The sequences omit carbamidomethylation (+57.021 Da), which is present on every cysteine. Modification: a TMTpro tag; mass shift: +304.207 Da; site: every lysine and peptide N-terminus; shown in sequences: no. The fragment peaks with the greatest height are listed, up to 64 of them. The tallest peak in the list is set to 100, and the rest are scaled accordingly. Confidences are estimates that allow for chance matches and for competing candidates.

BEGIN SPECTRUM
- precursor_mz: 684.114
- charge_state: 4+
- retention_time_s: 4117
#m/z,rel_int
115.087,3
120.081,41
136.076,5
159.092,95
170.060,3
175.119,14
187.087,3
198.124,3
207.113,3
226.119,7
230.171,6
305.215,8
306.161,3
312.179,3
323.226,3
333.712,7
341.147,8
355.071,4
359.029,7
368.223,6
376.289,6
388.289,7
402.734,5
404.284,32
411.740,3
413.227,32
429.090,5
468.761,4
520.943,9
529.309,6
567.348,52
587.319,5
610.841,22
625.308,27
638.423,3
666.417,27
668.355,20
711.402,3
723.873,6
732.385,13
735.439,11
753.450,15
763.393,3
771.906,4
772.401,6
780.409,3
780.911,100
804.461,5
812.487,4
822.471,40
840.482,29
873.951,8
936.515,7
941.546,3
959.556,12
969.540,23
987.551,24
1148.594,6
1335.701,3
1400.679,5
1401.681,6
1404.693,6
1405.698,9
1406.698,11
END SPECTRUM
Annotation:
175.12  y1
312.18  y2
413.23  y3
625.31  y5
529.31  y6++
610.84  y7++
1335.70  y8
668.36  y8++
732.39  y9++
780.91  y10++
520.94  y10+++
873.95  y11++
404.28  b1
567.35  b2
666.42  b3
753.45  b4
840.48  b5
987.55  b6
723.87  y9-NH3++
771.91  y10-H2O++
772.40  y10-NH3++
735.44  b4-H2O
822.47  b5-H2O
969.54  b6-H2O
376.29  a1
638.42  a3
812.49  a5
959.56  a6
198.12  internal-PQ-CO
226.12  internal-PQ
341.15  internal-PQD
711.40  internal-DYK
936.52  internal-PQDYK
120.08  immonium F
136.08  immonium Y
159.09  immonium W
305.22  tag ion
Proposed sequence: VYVSSFWPQDYKPDTHR 0.99
Modifications: only the fixed ones
Intensity explained: 84%
Bonds covered: 15 of 16
Neutral mass: 2732.427 Da

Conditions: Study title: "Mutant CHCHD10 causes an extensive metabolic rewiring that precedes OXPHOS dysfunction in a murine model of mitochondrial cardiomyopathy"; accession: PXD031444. Species of origin: Mus musculus. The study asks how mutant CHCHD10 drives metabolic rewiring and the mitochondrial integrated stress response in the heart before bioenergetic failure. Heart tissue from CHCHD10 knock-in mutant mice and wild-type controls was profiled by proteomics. Sample details: material: heart. The digest was prepared with trypsin. Note that the data were acquired on Orbitrap Fusion Lumos with HCD fragmentation.